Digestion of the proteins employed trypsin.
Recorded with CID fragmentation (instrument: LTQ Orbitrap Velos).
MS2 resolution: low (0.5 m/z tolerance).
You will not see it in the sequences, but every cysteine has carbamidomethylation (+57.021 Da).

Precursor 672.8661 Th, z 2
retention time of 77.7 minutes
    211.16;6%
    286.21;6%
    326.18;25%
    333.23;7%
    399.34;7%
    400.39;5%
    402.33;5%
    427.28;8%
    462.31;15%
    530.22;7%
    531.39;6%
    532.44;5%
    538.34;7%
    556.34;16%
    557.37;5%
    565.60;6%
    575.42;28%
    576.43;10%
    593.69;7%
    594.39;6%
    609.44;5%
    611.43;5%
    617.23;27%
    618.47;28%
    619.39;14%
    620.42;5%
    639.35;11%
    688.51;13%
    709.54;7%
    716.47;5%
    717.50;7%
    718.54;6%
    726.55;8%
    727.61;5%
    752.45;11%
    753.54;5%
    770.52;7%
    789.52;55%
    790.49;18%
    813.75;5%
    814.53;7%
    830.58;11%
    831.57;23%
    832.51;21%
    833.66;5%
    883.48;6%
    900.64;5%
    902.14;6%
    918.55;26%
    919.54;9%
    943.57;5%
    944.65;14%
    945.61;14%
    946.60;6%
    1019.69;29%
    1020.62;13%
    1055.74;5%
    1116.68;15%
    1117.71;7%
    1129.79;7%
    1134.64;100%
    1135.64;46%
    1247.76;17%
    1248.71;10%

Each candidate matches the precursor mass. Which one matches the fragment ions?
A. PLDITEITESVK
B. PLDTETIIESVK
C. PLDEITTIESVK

(B)
Compare the matched b and y ions: 8 for A, 15 for B and 10 for C.

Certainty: firm
Fragment matches: 333.23 [y3]; 462.31 [y4]; 575.42 [y5]; 688.51 [y6]; 789.52 [y7]; 918.55 [y8]; 1019.69 [y9]; 1134.64 [y10]; 1247.76 [y11]; 211.16 [b2]; 326.18 [b3]; 427.28 [b4]; 556.34 [b5]; 770.52 [b7]; 883.48 [b8]; 900.64 [y8-H2O]; 1116.68 [y10-H2O]; 538.34 [b5-H2O]; 639.35 [b6-H2O]; 752.45 [b7-H2O]; 399.34 [a4]; 576.43 [y5 13C]; 753.54 [b7-H2O 13C]; 790.49 [y7 13C]; 919.54 [y8 13C]; 1020.62 [y9 13C]; 1135.64 [y10 13C]; 1248.71 [y11 13C]